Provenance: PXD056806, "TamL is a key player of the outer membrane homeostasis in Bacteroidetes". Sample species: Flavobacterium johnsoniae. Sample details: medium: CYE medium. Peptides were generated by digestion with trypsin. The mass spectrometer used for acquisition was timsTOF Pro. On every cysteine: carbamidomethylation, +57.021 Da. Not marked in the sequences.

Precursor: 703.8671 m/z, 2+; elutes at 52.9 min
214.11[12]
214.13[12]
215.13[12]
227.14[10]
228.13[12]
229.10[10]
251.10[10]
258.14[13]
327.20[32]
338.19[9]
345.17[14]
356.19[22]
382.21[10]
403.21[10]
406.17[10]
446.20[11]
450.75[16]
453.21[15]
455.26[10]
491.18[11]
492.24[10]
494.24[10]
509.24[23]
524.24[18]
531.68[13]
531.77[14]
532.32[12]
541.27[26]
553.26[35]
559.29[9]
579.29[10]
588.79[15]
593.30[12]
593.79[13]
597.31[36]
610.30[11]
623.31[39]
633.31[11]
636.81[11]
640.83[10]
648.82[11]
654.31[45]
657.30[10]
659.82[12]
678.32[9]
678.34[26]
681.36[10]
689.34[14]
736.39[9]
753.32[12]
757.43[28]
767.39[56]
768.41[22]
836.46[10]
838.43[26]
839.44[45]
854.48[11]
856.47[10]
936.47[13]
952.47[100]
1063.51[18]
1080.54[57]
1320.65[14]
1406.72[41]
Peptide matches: {"VNLQNAITNYEK": "confident"}
Modifications: none | Monoisotopic mass: 1405.7201 Da | Share of listed intensity explained: 49% | Bond coverage: 7 of 11
What each peak is: y2-H2O at 258.14, b3 at 327.20, int. NLQ at 356.19, b4 at 455.26, y9-H2O²⁺ at 531.77, y4 at 553.26, y10-NH3²⁺ at 588.79, y10²⁺ at 597.31, b6-NH3 at 623.31, y5 at 654.31, b7-NH3 at 736.39, y6 at 767.39, b8-H2O at 836.46, y7 at 838.43, b8 at 854.48, y8 at 952.47, y9-NH3 at 1063.51, y9 at 1080.54, prec at 1406.72